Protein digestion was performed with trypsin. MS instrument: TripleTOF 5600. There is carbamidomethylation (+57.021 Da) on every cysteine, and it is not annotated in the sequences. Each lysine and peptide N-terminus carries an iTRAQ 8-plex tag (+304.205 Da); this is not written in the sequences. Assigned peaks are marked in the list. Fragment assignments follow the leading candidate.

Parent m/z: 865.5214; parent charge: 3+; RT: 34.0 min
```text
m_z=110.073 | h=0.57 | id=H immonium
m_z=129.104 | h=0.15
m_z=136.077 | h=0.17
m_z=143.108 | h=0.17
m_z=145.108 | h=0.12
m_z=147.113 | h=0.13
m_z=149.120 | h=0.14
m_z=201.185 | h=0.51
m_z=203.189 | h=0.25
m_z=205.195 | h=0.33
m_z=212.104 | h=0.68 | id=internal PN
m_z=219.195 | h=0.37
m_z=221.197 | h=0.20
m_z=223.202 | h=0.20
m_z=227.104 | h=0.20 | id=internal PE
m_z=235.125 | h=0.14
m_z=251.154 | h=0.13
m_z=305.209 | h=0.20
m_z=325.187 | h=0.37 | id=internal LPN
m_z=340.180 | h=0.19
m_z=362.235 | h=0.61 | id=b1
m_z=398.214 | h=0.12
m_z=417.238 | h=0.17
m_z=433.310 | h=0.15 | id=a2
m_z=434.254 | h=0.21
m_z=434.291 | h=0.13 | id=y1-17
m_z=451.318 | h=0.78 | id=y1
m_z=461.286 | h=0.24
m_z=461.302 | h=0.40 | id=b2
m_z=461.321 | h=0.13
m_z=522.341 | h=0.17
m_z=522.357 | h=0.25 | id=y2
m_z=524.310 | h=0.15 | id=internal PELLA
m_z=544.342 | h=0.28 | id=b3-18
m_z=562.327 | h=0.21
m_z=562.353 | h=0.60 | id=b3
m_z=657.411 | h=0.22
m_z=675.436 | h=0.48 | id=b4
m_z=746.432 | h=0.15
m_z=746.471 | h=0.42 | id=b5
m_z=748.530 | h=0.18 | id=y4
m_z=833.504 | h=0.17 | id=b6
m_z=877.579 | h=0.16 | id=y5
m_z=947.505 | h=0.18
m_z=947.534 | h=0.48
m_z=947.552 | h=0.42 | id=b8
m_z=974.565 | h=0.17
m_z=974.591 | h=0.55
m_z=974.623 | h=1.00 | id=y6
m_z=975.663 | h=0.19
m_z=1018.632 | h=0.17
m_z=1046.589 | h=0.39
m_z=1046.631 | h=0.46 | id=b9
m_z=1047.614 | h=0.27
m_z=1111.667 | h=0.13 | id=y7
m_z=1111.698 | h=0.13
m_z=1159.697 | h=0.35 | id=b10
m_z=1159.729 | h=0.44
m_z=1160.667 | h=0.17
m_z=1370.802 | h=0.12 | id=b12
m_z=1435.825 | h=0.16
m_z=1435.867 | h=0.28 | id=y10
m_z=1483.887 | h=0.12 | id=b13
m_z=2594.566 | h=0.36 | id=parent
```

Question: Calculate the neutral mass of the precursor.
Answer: 2593.542 Da, where the mass equals 3 times (m/z − 1.00728).

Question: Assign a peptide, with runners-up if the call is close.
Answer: GVTIASGGVLPNIHPELLAK
Probability: 0.99

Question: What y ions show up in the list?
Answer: y1, y2, y4, y5, y6, y7 and y10.